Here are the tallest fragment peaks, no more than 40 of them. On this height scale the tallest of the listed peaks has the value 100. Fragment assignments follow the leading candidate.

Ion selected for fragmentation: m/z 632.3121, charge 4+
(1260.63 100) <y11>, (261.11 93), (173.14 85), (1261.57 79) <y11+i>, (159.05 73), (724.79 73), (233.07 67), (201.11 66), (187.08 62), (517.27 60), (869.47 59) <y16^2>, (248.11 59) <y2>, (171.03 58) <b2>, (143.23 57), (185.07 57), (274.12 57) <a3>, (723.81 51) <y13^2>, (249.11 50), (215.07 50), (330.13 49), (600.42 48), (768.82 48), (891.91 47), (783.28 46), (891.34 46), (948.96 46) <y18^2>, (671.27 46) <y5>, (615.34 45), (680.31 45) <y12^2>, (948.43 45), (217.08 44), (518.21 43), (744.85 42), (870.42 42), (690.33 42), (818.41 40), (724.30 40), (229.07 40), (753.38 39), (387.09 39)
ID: GLMESISAGSFSVPGGHKLYMETK (confidence 90%)
Modifications: none | Molecular formula: C111H176N28O35S2 | Calculated mass: 2525.2294 Da | Mass error: -4.0 ppm | Matched intensity: 28% | Bond coverage: 8 of 23 | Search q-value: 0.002 | Protein: Guanylate-binding protein 6 (GBP6, Q6ZN66) | Location: 416-439 | Taxon: Homo sapiens | Residues whose order the peaks leave open: G1-L2, M3-I6, S7-A8, G9-F11, P14-L19, Y20-E22, T23-K24

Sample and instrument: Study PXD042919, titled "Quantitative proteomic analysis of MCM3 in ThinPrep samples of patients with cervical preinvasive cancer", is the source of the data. Biological source: Homo sapiens. Conditions of this sample: material: cervical cytology cells (ThinPrep liquid-based sample); method: Orbitrap Fusion, DDA. The proteins were cleaved with trypsin. Expect fragment mass errors of up to 0.5 m/z.